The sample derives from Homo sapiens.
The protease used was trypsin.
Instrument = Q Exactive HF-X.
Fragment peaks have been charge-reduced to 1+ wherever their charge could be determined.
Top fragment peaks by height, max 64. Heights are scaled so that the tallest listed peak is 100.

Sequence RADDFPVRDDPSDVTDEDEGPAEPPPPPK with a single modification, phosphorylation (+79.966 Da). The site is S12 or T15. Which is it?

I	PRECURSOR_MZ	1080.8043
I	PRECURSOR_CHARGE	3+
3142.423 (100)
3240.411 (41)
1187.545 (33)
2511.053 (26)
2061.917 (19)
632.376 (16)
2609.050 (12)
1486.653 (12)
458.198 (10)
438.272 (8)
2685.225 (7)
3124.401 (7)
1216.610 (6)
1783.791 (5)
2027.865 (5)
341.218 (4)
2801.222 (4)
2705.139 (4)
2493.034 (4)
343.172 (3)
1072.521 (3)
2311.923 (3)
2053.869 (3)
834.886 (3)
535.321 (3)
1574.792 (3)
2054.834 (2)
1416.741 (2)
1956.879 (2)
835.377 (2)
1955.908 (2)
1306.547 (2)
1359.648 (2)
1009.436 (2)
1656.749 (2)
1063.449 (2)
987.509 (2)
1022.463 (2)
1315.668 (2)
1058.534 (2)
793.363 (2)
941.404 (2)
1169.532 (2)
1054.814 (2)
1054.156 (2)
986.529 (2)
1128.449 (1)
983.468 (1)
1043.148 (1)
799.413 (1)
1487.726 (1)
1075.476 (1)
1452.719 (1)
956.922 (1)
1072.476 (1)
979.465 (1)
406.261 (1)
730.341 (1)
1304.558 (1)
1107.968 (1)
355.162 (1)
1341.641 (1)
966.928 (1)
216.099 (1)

Assigned site T15: RADDFPVRDDPSDVT(ph)DEDEGPAEPPPPPK. Putting the modification on T15 matches b14(2+) at 793.363 and b13 at 1486.653; putting it on S12 does not.

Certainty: 0.98
Assignments:
mz,ion
341.218,y3
438.272,y4
535.321,y5
632.376,y6
986.529,y10
1359.648,y13
2053.869,y19
343.172,b3
458.198,b4
1072.521,b9
1187.545,b10
1486.653,b13
793.363,b14(2+)
2311.923,b20
2609.050,b23
1341.641,y13-18
1656.749,y16-98
1955.908,y19-98
2685.225,y25-98
1169.532,b10-18
834.886,b15-98(2+)
1783.791,b16-98
956.922,b17-98(2+)
2027.865,b18-98
2511.053,b23-98
1304.558,b24-98(2+)
2705.139,b25-98
3240.411,prec
355.162,int(EGPA)